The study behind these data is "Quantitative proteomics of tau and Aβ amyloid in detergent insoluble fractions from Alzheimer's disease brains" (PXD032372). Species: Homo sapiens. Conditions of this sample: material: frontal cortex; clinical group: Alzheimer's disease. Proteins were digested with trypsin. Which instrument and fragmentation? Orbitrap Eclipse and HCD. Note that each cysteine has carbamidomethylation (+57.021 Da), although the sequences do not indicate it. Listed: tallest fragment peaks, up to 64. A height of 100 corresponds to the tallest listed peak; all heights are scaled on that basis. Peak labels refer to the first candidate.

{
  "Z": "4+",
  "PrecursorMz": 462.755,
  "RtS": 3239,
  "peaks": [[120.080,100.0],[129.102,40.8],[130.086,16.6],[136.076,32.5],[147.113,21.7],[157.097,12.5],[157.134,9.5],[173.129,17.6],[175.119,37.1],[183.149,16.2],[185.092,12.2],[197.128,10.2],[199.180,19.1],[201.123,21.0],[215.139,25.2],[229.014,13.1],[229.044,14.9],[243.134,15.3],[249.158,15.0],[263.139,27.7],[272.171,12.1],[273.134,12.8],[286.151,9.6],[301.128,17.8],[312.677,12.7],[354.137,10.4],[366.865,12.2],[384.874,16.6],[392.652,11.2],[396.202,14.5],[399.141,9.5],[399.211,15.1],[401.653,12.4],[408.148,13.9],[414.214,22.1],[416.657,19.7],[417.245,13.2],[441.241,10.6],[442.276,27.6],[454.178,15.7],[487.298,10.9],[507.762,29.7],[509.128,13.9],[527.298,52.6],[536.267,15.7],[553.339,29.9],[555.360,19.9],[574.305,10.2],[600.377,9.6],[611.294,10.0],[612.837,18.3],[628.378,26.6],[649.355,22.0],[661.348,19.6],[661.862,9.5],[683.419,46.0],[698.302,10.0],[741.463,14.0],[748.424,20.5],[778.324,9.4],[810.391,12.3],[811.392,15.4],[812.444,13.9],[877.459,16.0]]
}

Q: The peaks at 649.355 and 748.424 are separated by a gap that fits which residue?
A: Subtraction gives 99.069, which matches the residue mass of valine (V) (99.068).

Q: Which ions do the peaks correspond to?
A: y1 at 175.119, y3 at 399.211, y4 at 536.267, y5 at 649.355, y6 at 748.424, y7 at 877.459, y8(2+) at 507.762, y10(2+) at 612.837, y11(2+) at 661.348, y11(3+) at 441.241, b2 at 301.128, b3 at 414.214, b4 at 527.298, b5(2+) at 312.677, b3-H2O at 396.202, a2 at 273.134, imm(Y) at 136.076

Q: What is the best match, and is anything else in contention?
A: HYLLPPIHEVIHSHR 99%

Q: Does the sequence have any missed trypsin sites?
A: No missed cleavages.